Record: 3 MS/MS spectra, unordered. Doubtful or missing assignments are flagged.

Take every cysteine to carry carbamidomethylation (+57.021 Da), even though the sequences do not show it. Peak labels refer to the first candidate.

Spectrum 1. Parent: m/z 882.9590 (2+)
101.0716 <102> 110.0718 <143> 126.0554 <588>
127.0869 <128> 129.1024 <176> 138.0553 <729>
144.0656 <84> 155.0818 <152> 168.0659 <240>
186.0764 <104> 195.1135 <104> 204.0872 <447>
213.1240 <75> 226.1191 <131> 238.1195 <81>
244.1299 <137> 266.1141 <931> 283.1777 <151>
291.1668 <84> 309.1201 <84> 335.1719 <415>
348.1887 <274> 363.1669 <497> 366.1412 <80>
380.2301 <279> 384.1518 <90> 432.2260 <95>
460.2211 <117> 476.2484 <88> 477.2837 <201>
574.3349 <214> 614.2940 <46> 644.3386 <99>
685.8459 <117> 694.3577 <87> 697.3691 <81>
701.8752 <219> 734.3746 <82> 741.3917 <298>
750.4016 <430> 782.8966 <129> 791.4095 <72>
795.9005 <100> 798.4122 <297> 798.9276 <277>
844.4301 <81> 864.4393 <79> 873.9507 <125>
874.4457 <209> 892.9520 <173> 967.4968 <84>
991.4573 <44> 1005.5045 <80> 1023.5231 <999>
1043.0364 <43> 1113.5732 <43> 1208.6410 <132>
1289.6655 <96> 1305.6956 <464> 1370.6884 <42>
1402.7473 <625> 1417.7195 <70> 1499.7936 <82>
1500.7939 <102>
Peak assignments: 291.1668: y3, 348.1887: y4, 476.2484: y5, 644.3386: y7, 741.3917: y8, 798.4122: y9, 1023.5231: y11, 1208.6410: y13, 1305.6956: y14, 1402.7473: y15, 701.8752: y15(2+), 1499.7936: y16, 750.4016: y16(2+), 798.9276: y17(2+), 266.1141: b3, 363.1669: b4, 460.2211: b5, 614.2940: b7, 967.4968: b10, 1289.6655: b14, 1417.7195: b15, 129.1024: y1-H2O, 1005.5045: y11-H2O, 238.1195: a3, 335.1719: a4, 432.2260: a5, 873.9507: parent-H2O(2+), 874.4457: parent-NH3(2+), 127.0869: int GP-CO, 155.0818: int GP, 195.1135: int PP, 226.1191: int PQ, 283.1777: int PGK, 380.2301: int PPGK, 477.2837: int PPPGK, 574.3349: int PPPPGK, 101.0716: imm. Q, 1500.7939: y16 iso1
Suggested sequence: [-17.0265]-QGPPPPGKPQGPPAQGGSK
ID confidence: 0.99
Close rivals: n/a
Error: +4.5 ppm
Bonds covered: 13 of 18
Protein: Basic salivary proline-rich protein 1 (PRB1, P04280)
Organism: Homo sapiens
Observed mass: 1763.903 Da

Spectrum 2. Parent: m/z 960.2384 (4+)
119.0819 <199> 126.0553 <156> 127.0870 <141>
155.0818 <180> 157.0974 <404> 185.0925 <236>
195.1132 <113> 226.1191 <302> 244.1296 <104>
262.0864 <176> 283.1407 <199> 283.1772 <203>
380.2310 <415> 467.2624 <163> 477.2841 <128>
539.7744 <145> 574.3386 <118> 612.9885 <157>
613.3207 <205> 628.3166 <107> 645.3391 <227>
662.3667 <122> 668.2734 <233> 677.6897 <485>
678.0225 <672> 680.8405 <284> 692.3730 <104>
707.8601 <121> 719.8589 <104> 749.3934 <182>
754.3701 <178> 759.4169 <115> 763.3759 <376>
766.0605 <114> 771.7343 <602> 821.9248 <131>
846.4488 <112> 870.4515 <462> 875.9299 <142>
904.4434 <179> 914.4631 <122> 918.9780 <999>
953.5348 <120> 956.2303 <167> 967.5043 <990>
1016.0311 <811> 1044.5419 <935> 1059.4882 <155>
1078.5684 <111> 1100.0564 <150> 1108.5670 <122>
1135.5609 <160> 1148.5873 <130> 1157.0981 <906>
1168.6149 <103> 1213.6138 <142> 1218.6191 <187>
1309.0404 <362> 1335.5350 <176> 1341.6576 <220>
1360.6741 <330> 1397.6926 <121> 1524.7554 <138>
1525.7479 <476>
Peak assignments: 244.1296: y2, 628.3166: y6, 539.7744: y10(2+), 1135.5609: y11, 1360.6741: y13, 680.8405: y13(2+), 821.9248: y16(2+), 870.4515: y17(2+), 918.9780: y18(2+), 612.9885: y18(3+), 967.5043: y19(2+), 645.3391: y19(3+), 1016.0311: y20(2+), 677.6897: y20(3+), 1044.5419: y21(2+), 1108.5670: y22(2+), 1157.0981: y23(2+), 771.7343: y23(3+), 1218.6191: y37(3+), 185.0925: b2, 467.2624: b5, 692.3730: b7, 749.3934: b8, 846.4488: b9, 1168.6149: b12, 613.3207: b13(2+), 1397.6926: b15, 1525.7479: b16, 763.3759: b16(2+), 875.9299: b18(2+), 904.4434: b19(2+), 226.1191: y2-H2O, 1100.0564: y22-NH3(2+), 1148.5873: y23-NH3(2+), 754.3701: b16-H2O(2+), 157.0974: a2, 127.0870: int PG-CO, 155.0818: int PG, 195.1132: int PP, 283.1407: int PQG, 283.1772: int PGK, 380.2310: int PPGK, 477.2841: int PPGKP, 574.3386: int PPPPGK, 678.0225: y20(3+) iso1
Suggested sequence: SPPGKPQGPPPQGGN[+0.9840]QPQGPPPPPGKPQGPPQQGGNRPQ
ID confidence: 0.80
Close rivals: SPPGKPQGPPPQGGNQ[+0.9840]PQGPPPPPGKPQGPPQQGGNRPQ - 0.15
Protein: Basic salivary proline-rich protein 1 (PRB1, P04280)
Organism: Homo sapiens
Observed mass: 3836.924 Da

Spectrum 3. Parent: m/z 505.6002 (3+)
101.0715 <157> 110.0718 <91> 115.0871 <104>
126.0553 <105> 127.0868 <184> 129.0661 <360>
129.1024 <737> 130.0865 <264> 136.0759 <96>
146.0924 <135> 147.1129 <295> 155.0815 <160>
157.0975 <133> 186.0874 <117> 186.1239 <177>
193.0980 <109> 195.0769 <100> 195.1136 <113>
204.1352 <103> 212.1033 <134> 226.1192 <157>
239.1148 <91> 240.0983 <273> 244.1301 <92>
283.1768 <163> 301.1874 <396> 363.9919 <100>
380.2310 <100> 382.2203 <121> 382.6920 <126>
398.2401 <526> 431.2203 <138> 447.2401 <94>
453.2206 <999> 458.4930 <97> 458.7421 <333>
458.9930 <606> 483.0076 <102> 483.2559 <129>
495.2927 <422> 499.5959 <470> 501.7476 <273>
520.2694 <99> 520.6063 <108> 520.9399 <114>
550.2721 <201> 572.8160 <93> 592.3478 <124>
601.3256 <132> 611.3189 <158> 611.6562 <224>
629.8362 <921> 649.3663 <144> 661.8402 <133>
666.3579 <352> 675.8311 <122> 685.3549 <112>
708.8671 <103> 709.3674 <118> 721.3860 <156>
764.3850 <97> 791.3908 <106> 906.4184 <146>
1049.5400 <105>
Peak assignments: 147.1129: y1, 204.1352: y2, 301.1874: y3, 398.2401: y4, 495.2927: y5, 592.3478: y6, 649.3663: y7, 572.8160: y11(2+), 601.3256: y12(2+), 629.8362: y13(2+), 129.1024: y1-H2O, 130.0865: y1-NH3, 186.1239: y2-H2O, 283.1768: y3-H2O, 380.2310: y4-H2O, 685.3549: y14-NH3(2+), 239.1148: b2-H2O, 240.0983: b2-NH3, 906.4184: b9-NH3, 453.2206: b9-H2O(2+), 501.7476: b10-H2O(2+), 550.2721: b11-H2O(2+), 675.8311: b14-H2O(2+), 101.0715: a1, 499.5959: parent-H2O(3+), 127.0868: int GP-CO, 155.0815: int GP, 186.0874: int QG, 195.1136: int PP, 226.1192: int PQ, 382.2203: int RPQ
Suggested sequence: QQGGNRPQGPPPPGK
ID confidence: 0.99
Close rivals: n/a
Error: +2.5 ppm
Bonds covered: 10 of 14
Protein: Basic salivary proline-rich protein 1 (PRB1, P04280)
Organism: Homo sapiens
Observed mass: 1513.779 Da

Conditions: The sample comes from Homo sapiens. Recorded for this sample: material: stimulated saliva; extract: LysC and trypsin digest; method: nano-LC C18 reversed phase, Q Exactive HF, top12 DDA HCD. Fragmentation used: HCD.